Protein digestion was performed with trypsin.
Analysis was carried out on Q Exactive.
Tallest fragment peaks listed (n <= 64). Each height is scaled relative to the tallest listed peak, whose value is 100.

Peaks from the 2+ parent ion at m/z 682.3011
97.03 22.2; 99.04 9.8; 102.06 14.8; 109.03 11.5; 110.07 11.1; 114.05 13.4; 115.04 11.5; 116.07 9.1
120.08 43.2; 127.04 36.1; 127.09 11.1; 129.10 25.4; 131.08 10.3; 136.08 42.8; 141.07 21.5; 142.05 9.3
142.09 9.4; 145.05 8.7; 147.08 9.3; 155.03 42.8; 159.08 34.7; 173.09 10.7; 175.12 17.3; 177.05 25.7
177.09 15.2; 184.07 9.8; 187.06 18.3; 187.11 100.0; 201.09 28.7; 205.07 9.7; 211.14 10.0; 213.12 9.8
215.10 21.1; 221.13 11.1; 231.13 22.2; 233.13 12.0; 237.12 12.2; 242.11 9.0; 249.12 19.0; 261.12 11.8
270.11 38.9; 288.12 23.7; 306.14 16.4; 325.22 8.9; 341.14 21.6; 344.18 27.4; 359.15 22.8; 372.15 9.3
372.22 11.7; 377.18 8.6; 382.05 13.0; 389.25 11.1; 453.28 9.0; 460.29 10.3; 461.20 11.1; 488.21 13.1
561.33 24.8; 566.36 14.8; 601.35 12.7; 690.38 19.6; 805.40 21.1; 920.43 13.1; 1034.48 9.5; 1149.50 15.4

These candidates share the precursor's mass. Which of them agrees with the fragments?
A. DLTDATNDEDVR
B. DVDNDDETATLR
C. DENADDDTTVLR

The peptide is DVDNDDETATLR (B).

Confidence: 99%
Ion assignments:
175.12	y1
389.25	y3
460.29	y4
561.33	y5
690.38	y6
805.40	y7
920.43	y8
1034.48	y9
1149.50	y10
215.10	b2
372.22	y3-17
187.11	a2
102.06	imm. E